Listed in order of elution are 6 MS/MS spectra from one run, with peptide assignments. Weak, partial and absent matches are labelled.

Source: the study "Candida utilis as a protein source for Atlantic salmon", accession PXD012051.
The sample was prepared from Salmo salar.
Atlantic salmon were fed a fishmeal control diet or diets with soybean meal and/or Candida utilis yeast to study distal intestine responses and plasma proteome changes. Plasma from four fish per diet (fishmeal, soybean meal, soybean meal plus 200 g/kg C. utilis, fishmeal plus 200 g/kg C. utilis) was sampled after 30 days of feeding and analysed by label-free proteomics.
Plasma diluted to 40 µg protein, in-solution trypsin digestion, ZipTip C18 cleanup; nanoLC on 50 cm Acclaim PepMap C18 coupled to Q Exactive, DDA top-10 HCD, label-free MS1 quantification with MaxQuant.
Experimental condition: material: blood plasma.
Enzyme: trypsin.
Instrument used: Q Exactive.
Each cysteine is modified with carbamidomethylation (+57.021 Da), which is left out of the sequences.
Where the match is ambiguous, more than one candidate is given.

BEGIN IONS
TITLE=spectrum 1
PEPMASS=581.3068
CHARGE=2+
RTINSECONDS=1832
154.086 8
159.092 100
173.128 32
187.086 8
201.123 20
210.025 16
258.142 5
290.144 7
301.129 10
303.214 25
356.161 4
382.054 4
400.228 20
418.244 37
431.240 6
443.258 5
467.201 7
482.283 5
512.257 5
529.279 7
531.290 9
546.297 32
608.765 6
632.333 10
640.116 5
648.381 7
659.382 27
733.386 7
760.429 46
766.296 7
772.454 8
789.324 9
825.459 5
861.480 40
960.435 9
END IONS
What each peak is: {"303.214": "y2 +RK", "418.244": "y3 +N(deam)", "546.297": "y4 +Q", "659.382": "y5 +I", "760.429": "y6 +T", "861.480": "y7 +T", "431.240": "y7²⁺", "301.129": "b3 +GGW", "400.228": "y3-H2O", "159.092": "imm. W"}
Match: GGWTTIQN(deam)RK
Estimated probability: 90%
Competing matches: GGWTTIQ(deam)NRK 5%
Same sequence; the site is what is uncertain.
Molecular formula: C50H80N16O16
Calculated monoisotopic mass: 1160.5938 Da
Source protein: Fibrinogen beta chain (LOC106578170, A0A1S3NAJ7)
Residues the ladder does not order: G1-W3, R9-K10

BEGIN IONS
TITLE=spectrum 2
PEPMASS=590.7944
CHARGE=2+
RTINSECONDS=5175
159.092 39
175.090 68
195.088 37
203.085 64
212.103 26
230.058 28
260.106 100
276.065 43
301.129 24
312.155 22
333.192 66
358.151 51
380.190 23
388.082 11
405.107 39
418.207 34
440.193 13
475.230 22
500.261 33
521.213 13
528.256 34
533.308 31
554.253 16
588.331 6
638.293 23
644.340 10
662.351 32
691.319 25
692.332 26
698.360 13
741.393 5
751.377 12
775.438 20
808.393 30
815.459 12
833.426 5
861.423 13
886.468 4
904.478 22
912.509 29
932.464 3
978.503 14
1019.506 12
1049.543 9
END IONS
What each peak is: {"418.207": "y3 +HYV", "475.230": "y4 +G", "638.293": "y5 +Y", "751.377": "y6 +L", "808.393": "y7 +G", "978.503": "y9 +GL", "1049.543": "y10 +A", "203.085": "b2 +MA", "260.106": "b3 +G", "175.090": "a2", "358.151": "internal-YGH", "521.213": "internal-YGHY"}
Match: MAGLGLYGHYV
Estimated probability: 99%
Competing matches: none
Molecular formula: C55H81N13O14S
Calculated monoisotopic mass: 1179.5747 Da
Residues the ladder does not order: H9-V11

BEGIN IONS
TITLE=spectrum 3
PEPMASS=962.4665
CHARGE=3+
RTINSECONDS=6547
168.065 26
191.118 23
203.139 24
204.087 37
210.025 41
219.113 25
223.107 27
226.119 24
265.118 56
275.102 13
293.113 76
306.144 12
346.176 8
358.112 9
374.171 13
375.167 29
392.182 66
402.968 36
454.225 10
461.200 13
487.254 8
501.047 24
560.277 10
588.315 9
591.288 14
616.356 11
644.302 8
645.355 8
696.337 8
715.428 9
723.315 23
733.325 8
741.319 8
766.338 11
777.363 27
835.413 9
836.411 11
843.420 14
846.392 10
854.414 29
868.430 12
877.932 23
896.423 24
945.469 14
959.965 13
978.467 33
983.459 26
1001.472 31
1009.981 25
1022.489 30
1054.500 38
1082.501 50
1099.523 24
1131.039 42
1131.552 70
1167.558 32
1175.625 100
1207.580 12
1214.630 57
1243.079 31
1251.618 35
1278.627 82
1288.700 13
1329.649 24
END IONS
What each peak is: {"203.139": "y2 +AL", "1131.552": "y10", "219.113": "b2 +FA", "306.144": "b3 +S", "896.423": "b8", "1082.501": "b9 +W", "1278.627": "b11 +PV", "877.932": "b16²⁺", "1009.981": "b18²⁺ +YT", "1131.039": "b20²⁺ +LE", "1001.472": "b18-NH3²⁺", "191.118": "a2", "868.430": "a8", "591.288": "internal-PQLDH", "777.363": "internal-PQLDHW"}
Match: FASPQLDHWPVPGGHQYTLEATSYAL
Estimated probability: 90%
Competing matches: none
Molecular formula: C134H189N33O39
Calculated monoisotopic mass: 2884.3820 Da
Residues the ladder does not order: F1-A2, P4-H8, P10-V11, P12-Q16, Y17-T18, L19-E20, A21-Y24, A25-L26

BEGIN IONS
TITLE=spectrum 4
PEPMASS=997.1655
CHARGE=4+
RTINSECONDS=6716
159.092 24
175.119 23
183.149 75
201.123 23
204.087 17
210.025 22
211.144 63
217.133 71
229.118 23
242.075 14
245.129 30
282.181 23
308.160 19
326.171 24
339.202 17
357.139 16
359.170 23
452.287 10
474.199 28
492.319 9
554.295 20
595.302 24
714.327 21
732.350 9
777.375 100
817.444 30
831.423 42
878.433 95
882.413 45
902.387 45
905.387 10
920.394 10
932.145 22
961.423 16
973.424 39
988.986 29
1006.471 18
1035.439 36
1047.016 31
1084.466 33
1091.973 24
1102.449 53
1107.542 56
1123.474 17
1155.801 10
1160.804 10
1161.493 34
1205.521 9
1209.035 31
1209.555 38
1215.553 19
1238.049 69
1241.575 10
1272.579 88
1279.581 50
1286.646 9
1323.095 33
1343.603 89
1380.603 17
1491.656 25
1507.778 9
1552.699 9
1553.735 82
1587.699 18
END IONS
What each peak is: {"175.119": "y1 +R", "595.302": "y4 +CFI", "878.433": "y6 +PW", "1107.542": "y8 +TQ", "1279.581": "y10 +GD", "1491.656": "y12 +PD", "961.423": "y15²⁺ +CRN", "1238.049": "y20²⁺", "1323.095": "y22²⁺ +GL", "1380.603": "y23²⁺ +D", "932.145": "y31⁴⁺", "357.139": "b4", "1205.521": "y9-NH3", "1587.699": "y13-H2O", "242.075": "b3-H2O", "359.170": "internal-PFN", "474.199": "internal-DPFN", "159.092": "imm. W"}
Match: GSDPFNDFDDDDGLGPHN(deam)FCRNPDGDTQPWCFIR as its M+1 isotope
Estimated probability: 35%
Competing matches: GSDPFNDFDDDDGLGPHNFCRNPDGDTQPWCFIR as its M+2 isotope 25%; GSDPFNDFDDDDGLGPHNFCRN(deam)PDGDTQPWCFIR as its M+1 isotope 20%; GSDPFN(deam)DFDDDDGLGPHNFCRNPDGDTQPWCFIR as its M+1 isotope 5%
Either deamidation, or the instrument picked a heavier isotope.
Source protein: trypsin (habp2, A0A1S3N3C0)

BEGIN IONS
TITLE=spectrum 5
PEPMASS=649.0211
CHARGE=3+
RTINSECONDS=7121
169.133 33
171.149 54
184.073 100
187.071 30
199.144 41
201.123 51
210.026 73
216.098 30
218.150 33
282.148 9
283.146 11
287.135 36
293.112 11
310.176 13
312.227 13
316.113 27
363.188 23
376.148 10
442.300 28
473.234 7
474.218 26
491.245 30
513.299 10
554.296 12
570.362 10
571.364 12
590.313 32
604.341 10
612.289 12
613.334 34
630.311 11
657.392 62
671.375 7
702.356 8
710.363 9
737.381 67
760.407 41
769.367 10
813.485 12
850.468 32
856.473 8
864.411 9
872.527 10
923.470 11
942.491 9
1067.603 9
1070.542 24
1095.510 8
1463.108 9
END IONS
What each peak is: {"363.188": "y3 +TDK", "491.245": "y4 +Q", "590.313": "y5 +V", "737.381": "y6 +F", "850.468": "y7 +I", "1070.542": "y9 +GY", "199.144": "b2 +VV", "312.227": "b3 +L", "473.234": "y4-H2O", "474.218": "y4-NH3", "171.149": "a2", "287.135": "internal-QTG"}
Match: VVLVSFQTGYIFVQTDK as its M+1 isotope
Estimated probability: 99%
Competing matches: none
Molecular formula: C92H142N20O26
Calculated monoisotopic mass: 1943.0404 Da
Source protein: Complement C3 isoform X1 (LOC106564830, A0A1S3L7F1)
Residues the ladder does not order: V4-T8, G9-Y10, T15-K17

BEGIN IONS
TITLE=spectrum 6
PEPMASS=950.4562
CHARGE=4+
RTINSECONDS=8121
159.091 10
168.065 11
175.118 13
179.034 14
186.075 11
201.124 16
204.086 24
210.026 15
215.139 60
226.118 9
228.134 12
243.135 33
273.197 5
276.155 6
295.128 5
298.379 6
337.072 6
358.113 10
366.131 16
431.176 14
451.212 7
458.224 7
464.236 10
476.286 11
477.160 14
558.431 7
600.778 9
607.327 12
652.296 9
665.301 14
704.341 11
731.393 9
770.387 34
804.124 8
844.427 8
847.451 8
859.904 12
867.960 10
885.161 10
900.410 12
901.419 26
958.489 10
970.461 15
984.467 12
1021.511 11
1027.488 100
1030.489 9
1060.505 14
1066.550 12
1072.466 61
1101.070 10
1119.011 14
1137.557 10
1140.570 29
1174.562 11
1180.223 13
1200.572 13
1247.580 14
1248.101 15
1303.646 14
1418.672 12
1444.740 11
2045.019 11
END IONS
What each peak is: {"276.155": "y2 +EK", "464.236": "y4 +TS", "652.296": "y6 +GM", "900.410": "y8 +FT", "1072.466": "y10 +GD", "1200.572": "y11 +K", "600.778": "y11²⁺", "665.301": "y12²⁺ +E", "859.904": "y15²⁺ +LFE", "1303.646": "y23²⁺", "243.135": "b2 +LE", "458.224": "b4 +QS", "1174.562": "b31³⁺", "215.139": "a2", "366.131": "internal-SYD", "901.419": "y8 13C"}
Match: LEQSYDLIDNLKEMGLTDLFEEKGDFTGMTSEK as its M+2 isotope
Estimated probability: 85%
Competing matches: LEQSYDLIDN(deam)LKEMGLTDLFEEKGDFTGMTSEK as its M+1 isotope 5%
Either deamidation, or the instrument picked a heavier isotope.
Molecular formula: C165H258N38O60S2
Calculated monoisotopic mass: 3795.7747 Da
Source protein: Heparin cofactor 2 (LOC106580206, A0A1S3NM66)
Residues the ladder does not order: L1-E2, Q3-S4, Y5-N10, L11-D18, L19-E21, G24-D25, F26-T27, G28-M29, T30-S31, E32-K33